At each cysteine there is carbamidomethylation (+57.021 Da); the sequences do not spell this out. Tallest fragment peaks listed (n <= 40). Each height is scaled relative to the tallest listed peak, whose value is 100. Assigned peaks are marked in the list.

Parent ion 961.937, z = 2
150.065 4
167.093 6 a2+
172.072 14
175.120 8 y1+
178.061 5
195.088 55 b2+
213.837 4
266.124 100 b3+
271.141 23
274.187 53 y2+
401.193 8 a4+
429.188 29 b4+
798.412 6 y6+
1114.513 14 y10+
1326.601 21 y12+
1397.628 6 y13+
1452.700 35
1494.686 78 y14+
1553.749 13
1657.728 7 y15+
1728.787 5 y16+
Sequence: GHAYPAPDGSGDVYFDVR (99%)
Modified residues: none
Intensity explained: 80%
Bond coverage: 9 of 17
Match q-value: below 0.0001
From protein: Cysteine--tRNA ligase (cysS, A0AAJ5SI52)
Protein positions: 132-149
Order not shown by the fragments: G1-H2, P7-D8, G9-D12, V13-D16

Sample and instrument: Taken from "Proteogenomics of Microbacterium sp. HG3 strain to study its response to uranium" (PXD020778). Origin (species): Microbacterium sp. Sample conditions: strain: HG3. The proteins underwent trypsin digestion. Instrument: Q Exactive HF.